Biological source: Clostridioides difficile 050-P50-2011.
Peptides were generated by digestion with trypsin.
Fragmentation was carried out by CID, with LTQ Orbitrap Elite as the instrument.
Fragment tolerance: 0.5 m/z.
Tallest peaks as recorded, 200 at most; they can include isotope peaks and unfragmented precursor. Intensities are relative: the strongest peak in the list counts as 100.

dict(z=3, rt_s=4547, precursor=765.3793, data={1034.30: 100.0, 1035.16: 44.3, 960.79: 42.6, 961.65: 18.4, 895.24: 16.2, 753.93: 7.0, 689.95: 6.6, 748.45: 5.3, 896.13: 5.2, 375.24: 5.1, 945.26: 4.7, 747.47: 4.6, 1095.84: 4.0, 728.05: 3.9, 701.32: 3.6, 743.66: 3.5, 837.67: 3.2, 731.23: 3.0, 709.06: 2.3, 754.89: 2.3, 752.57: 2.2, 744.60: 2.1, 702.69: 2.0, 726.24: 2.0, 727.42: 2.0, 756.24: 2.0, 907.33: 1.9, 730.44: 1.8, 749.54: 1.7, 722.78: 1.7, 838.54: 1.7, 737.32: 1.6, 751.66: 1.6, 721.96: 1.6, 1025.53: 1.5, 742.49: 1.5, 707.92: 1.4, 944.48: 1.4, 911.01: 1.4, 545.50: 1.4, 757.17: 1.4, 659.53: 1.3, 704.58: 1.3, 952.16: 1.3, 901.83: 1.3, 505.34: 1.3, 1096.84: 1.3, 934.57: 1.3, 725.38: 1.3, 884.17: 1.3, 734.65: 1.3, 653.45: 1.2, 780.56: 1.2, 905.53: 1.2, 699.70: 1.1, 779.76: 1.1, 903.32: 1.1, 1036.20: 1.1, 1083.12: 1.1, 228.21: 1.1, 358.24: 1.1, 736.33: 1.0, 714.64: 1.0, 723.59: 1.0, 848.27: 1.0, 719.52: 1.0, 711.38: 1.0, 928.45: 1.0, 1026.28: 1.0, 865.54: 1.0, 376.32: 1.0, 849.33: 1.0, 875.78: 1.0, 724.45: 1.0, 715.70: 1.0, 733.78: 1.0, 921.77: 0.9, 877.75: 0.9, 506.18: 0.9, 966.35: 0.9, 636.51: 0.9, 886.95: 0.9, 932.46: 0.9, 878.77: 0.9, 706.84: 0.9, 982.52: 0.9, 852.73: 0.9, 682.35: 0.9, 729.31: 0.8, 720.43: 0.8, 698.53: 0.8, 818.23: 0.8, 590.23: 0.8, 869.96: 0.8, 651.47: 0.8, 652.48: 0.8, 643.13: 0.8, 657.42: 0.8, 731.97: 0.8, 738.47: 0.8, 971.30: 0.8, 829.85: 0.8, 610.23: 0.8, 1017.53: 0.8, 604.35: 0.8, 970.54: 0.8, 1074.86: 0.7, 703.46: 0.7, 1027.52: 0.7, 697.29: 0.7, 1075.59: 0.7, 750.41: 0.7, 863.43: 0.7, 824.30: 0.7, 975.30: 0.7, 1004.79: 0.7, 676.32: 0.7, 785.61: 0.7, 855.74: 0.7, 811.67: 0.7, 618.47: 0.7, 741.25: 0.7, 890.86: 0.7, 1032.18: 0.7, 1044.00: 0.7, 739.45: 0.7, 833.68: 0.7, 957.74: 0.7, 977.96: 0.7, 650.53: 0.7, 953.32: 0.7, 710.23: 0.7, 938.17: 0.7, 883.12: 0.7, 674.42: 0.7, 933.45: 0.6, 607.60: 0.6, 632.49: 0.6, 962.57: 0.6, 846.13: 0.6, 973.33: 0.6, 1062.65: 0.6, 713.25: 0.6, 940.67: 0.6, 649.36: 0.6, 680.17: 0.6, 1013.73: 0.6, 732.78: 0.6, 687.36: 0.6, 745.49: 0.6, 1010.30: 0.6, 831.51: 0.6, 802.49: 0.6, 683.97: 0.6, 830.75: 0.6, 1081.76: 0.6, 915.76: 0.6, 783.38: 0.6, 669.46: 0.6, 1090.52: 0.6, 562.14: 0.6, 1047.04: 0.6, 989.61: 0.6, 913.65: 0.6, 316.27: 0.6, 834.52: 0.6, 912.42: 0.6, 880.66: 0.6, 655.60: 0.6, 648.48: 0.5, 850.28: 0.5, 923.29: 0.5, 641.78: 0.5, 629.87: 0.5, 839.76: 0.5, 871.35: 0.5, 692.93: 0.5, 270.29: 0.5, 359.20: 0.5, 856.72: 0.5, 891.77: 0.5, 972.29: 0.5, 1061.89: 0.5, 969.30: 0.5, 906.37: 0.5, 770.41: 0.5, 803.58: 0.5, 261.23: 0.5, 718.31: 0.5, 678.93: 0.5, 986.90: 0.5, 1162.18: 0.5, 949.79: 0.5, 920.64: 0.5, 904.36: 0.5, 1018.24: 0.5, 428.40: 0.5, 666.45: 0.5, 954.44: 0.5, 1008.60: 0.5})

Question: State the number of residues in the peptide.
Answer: 19 amino acid residues.

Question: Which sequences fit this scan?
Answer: NLFMDDLQVELKEDVTQEK
Confidence: high

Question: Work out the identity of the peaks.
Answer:
1034.30: y17++
960.79: y16++
895.24: y15++
689.95: y17+++
375.24: b3
701.32: y6-H2O
376.32: b3 isotope

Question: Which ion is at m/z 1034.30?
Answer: m/z 1034.30 is assigned as y17++, that is, the last 17 residues (FMDDLQVELKEDVTQEK), charge 2+.

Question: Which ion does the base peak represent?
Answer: m/z 1034.30, ion y17++, the last 17 residues (FMDDLQVELKEDVTQEK), charge 2+.